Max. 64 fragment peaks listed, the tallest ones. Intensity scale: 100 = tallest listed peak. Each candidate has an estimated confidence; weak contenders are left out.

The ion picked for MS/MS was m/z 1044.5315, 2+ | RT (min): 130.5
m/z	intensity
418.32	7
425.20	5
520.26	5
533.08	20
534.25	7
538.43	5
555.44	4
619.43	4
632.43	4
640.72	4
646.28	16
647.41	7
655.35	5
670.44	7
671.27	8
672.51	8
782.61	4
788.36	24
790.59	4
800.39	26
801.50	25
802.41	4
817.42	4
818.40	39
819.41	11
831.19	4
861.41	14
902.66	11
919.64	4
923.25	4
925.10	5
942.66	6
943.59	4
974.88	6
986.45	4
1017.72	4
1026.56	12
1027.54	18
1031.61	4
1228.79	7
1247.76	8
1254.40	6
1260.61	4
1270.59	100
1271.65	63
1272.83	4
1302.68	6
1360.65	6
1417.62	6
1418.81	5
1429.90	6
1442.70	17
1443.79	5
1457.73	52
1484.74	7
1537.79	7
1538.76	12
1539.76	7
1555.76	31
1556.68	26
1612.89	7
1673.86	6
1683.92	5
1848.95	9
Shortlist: {"AGLYAQTLPAQLSQLPAC(+57.02)GE": "90%"}
Mods: carbamidomethylation on C18; Elemental formula: C91H146N24O30S; Mass error: +6.1 ppm; Share of listed intensity explained: 56%; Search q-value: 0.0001; Protein's organism: Escherichia coli; Neutral mass: 2087.048 Da; Order not shown by the fragments: A1-Y4, T7-L8, P9-A10, Q11-L12, S13-Q14, P16-E20
Peak annotations:
533.08	y(5)
534.25	y(5)+i
646.28	y(6)
647.41	y(6)+i
800.39	b(8)-H2O
818.40	b(8)
819.41	b(8)+i
861.41	y(8)
986.45	b(10)
1270.59	y(12)
1271.65	y(12)+i
1442.70	b(14)
1443.79	b(14)+i
1484.74	y(14)
1537.79	b(15)-H2O
1538.76	b(15)-NH3
1539.76	b(15)-NH3+i
1555.76	b(15)
1556.68	b(15)+i
1612.89	y(15)
1683.92	y(16)

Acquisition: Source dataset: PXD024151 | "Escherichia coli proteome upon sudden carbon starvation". Derived from Escherichia coli. Digestion: trypsin. For these measurements the instrument was LTQ Orbitrap Elite and fragmentation was done by CID. Fragment masses are of low resolution, good to about 0.5 m/z.